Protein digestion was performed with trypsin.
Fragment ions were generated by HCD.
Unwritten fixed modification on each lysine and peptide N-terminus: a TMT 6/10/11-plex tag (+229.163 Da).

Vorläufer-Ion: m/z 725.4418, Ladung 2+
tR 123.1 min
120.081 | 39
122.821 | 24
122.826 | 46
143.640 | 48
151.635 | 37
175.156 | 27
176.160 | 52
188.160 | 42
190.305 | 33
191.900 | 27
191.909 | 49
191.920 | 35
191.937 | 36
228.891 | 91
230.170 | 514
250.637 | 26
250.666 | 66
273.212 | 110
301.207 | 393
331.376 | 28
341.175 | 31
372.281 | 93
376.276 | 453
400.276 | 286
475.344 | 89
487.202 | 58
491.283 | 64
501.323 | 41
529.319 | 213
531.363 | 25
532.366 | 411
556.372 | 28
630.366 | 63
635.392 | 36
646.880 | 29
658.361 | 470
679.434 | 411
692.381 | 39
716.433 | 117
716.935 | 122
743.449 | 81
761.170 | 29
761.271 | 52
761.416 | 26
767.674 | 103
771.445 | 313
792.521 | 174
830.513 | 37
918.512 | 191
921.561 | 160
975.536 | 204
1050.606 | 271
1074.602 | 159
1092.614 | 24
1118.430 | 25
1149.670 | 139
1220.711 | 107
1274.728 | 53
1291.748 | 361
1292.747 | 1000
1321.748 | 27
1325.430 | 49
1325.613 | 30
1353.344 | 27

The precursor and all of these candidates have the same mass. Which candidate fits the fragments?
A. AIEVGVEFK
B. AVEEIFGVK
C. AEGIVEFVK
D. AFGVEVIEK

The answer is B. The matched b and y ions number 4 for A, 16 for B, 6 for C and 4 for D.

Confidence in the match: 99%
Marked peaks: 120.08 is Imm-F, 230.17 is intact tag, 273.21 is a1, 301.21 is b1, 372.28 is a2, 376.28 is y1, 400.28 is b2, 475.34 is y2, 501.32 is a3, 529.32 is b3, 532.37 is y3, 630.37 is a4, 658.36 is b4, 679.43 is y4, 716.43 is precursor-H2O^2, 716.94 is precursor-H2O^2+i, 743.45 is a5, 771.45 is b5, 792.52 is y5, 918.51 is b6, 921.56 is y6, 975.54 is b7, 1050.61 is y7, 1074.60 is b8, 1149.67 is y8